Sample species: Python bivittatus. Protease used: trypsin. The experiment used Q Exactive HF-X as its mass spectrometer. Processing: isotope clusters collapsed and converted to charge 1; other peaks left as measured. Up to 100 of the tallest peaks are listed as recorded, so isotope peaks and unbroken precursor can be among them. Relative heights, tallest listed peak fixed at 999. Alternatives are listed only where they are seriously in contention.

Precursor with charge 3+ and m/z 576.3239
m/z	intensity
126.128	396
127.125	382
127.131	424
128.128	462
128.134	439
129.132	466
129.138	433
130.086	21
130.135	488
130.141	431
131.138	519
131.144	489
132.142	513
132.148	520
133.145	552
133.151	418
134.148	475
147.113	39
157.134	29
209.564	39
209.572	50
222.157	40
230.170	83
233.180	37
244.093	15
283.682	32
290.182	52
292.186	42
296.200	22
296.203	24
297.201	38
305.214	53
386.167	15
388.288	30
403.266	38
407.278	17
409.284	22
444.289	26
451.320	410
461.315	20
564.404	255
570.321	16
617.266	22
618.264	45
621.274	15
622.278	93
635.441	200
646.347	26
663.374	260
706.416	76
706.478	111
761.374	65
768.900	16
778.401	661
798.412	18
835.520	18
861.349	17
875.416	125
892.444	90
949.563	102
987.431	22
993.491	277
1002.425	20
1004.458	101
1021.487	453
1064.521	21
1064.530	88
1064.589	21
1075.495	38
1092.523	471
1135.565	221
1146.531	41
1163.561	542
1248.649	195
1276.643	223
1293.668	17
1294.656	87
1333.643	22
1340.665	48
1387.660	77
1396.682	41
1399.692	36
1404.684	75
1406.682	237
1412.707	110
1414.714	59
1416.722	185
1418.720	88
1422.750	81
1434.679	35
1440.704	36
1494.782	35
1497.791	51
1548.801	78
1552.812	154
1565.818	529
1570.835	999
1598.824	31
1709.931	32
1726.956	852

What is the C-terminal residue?
Lysine, symbol K.

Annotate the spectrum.
451.320 [y1] | 564.404 [y2] | 635.441 [y3] | 706.478 [y4] | 835.520 [y5] | 949.563 [y6] | 1064.589 [y7] | 461.315 [b1] | 663.374 [b3] | 778.401 [b4] | 892.444 [b5] | 1021.487 [b6] | 1092.523 [b7] | 1163.561 [b8] | 1276.643 [b9] | 1248.649 [y9-H2O] | 646.347 [b3-NH3] | 761.374 [b4-NH3] | 875.416 [b5-NH3] | 1004.458 [b6-NH3] | 1075.495 [b7-NH3] | 1146.531 [b8-NH3] | 993.491 [a6] | 1064.530 [a7] | 1135.565 [a8] | 570.321 [precursor-H2O 3+] | 1726.956 [precursor] | 244.093 [internal-NE] | 386.167 [internal-NEAA] | 305.214 [cleaved tag] | 126.128 [reporter] | 127.125 [reporter] | 127.131 [reporter] | 128.128 [reporter] | 128.134 [reporter] | 129.132 [reporter] | 129.138 [reporter] | 130.135 [reporter] | 130.141 [reporter] | 131.138 [reporter] | 131.144 [reporter] | 132.142 [reporter] | 132.148 [reporter] | 133.145 [reporter] | 133.151 [reporter] | 134.148 [reporter]

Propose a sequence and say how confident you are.
(tmtpro)-RSDDNEAALK(tmtpro), 99%